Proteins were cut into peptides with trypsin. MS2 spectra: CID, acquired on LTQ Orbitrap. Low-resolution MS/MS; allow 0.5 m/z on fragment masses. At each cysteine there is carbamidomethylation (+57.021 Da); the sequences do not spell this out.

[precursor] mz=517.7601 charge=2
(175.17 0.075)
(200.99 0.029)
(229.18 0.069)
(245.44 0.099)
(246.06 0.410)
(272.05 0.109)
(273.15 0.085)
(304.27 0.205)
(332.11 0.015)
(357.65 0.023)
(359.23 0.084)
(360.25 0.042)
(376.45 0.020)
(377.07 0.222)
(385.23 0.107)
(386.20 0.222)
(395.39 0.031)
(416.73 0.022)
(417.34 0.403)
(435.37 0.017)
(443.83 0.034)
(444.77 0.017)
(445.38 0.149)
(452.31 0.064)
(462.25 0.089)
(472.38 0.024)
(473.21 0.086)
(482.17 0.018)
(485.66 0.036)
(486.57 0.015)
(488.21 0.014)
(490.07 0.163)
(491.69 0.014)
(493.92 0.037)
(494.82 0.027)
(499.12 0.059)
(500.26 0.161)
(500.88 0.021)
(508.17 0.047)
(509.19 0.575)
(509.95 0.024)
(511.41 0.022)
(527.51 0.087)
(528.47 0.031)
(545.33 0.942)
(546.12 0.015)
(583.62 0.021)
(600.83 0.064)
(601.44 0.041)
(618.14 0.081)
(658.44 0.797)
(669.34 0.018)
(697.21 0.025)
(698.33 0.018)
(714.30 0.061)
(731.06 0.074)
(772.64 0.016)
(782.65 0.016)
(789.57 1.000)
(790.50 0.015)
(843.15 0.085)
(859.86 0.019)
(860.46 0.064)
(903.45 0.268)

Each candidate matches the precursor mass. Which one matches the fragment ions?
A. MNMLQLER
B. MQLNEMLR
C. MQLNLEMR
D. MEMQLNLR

Which one? A, MNMLQLER. How many b and y ions match? 16 for A, 5 for B, 6 for C and 4 for D.

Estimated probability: 99%
Fragment ions: 175.17 -> y1, 229.18 -> b2-NH3, 246.06 -> b2, 304.27 -> y2, 359.23 -> b3-H2O, 377.07 -> b3, 386.20 -> y6-H2O²⁺, 395.39 -> y6²⁺, 417.34 -> y3, 452.31 -> y7²⁺, 462.25 -> a4, 473.21 -> b4-NH3, 490.07 -> b4, 509.19 -> p-H2O²⁺, 545.33 -> y4, 618.14 -> b5, 658.44 -> y5, 714.30 -> b6-NH3, 789.57 -> y6, 790.50 -> y6+i, 860.46 -> b7, 903.45 -> y7